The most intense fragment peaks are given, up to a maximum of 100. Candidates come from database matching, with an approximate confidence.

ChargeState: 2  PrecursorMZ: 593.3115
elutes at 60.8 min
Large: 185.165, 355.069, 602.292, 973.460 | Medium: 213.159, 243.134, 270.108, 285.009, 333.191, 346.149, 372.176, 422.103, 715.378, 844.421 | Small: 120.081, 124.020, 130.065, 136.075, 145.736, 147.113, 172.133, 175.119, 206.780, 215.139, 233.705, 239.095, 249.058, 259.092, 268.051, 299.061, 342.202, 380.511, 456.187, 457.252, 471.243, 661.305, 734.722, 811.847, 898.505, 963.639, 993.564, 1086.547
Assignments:
y1 +K 147.113
y2 +W 333.191
y5 +PGD 602.292
y6 +I 715.378
y7 +E 844.421
y8 +E 973.460
y9 +L 1086.547
b2 +VL 213.159
b3 +E 342.202
b4 +E 471.243
a2 185.165
internal-LE-CO 215.139
internal-LE 243.134
internal-EE 259.092
internal-PGD 270.108
internal-LEE 372.176
internal-PGDW 456.187
Best candidate: VLEEIPGDWK, 99%
Modified residues: none; Chemical formula: C55H84N12O17; Precursor error: +0.6 ppm; Explained intensity: 67%; Cleavages seen: 7 of 9; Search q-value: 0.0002; Protein match: DUF4139 domain-containing protein (THSYN_13685, A0A2K8UI16); Location: 415-424; Neutral mass: 1184.608 Da

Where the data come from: Organism(s): Candidatus Thiodictyon syntrophicum str. Cad16. Experimental condition: strain: Cad16T; genome: GCA_002813775.1; material: cells from in situ dialysis bag culture; medium: autotrophic Pfennig's medium II; setting: Lake Cadagno chemocline, in situ. The peptides result from digestion with trypsin. Acquired on Q Exactive with HCD.